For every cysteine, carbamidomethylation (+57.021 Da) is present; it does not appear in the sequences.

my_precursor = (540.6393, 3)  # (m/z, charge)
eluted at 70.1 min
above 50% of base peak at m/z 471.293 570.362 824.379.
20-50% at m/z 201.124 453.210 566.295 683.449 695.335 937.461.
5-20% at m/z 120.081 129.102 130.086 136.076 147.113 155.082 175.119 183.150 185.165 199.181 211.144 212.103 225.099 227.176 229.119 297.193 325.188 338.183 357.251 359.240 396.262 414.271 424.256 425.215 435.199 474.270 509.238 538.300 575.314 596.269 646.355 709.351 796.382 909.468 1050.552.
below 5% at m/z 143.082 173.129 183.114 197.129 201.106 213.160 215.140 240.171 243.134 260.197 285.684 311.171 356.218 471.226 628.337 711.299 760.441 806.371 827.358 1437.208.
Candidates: {"DLSHIEEIIVGGPIK": 0.99}
Mass error: +1.9 ppm | Bond coverage: 12 of 14 | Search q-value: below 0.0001 | Observed mass: 1618.896 Da
Interpreted peaks:
147.113  y1
260.197  y2
357.251  y3
414.271  y4
471.293  y5
570.362  y6
285.684  y6++
683.449  y7
229.119  b2
453.210  b4
566.295  b5
695.335  b6
824.379  b7
937.461  b8
1050.552  b9
575.314  b10++
129.102  y1-H2O
130.086  y1-NH3
396.262  y4-H2O
435.199  b4-H2O
806.371  b7-H2O
201.124  a2
425.215  a4
538.300  a5
796.382  a7
909.468  a8
155.082  int GP
183.150  int PI-CO
185.165  int IV-CO
211.144  int PI
212.103  int GGP
213.160  int IV
215.140  int IE-CO
225.099  int SH
243.134  int IE
311.171  int VGGP
325.188  int GGPI
338.183  int LSH
509.238  int HIEE
Likely also present: LLEVVDGMLATDIAR, charge 3, m/z 539.30; its peaks: y1 175.119, b2 227.176, b3 356.218, y3 359.240, y4 474.270, y6 646.355

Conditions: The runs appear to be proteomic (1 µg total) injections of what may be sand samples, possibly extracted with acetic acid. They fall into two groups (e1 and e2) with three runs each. The protein sample was treated with trypsin for digestion. Spectra were acquired by HCD fragmentation.